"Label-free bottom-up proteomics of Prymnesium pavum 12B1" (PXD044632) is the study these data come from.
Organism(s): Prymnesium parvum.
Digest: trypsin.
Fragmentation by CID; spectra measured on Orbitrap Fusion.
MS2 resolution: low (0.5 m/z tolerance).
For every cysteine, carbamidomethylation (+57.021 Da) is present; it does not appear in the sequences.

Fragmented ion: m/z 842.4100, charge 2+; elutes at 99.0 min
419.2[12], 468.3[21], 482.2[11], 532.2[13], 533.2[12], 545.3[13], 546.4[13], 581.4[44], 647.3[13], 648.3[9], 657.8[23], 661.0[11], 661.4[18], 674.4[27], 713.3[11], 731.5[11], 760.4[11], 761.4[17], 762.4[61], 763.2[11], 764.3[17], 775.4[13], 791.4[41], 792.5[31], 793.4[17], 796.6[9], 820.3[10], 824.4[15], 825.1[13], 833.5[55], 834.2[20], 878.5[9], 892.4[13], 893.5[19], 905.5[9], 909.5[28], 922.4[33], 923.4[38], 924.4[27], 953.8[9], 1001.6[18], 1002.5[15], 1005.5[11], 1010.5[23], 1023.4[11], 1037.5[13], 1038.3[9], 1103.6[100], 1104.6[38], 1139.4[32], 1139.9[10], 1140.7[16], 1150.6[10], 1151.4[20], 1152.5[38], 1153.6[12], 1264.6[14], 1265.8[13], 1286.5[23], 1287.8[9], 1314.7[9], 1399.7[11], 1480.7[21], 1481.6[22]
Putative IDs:
* GVQLFETFTDDQVGK [very strong]
Modified residues: none | Chemical formula: C75H114N18O26 | Calculated monoisotopic mass: 1682.8152 Da | Share of listed intensity explained: 34% | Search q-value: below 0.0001 | Source protein: Cyclic nucleotide-binding domain-containing protein (AB1Y20_013911, A0AB34II84) | Residues: 256-270 | Precursor neutral mass: 1682.805 Da | Order not shown by the fragments: G1-Q3, D10-V13, G14-K15
Matched peaks: 762.4: y7; 833.5: p-18^2; 922.4: b8; 1139.4: y10; 909.5: y8; 674.4: b6; 1010.5: y9; 1286.5: y11; 1481.6: b13 M+1; 1480.7: b13; 661.4: y6; 775.4: b7; 545.3: b5; 892.4: y8-17; 763.2: y7 M+1; 1023.4: b9; 1399.7: y12; 1005.5: b9-18; 905.5: b8-17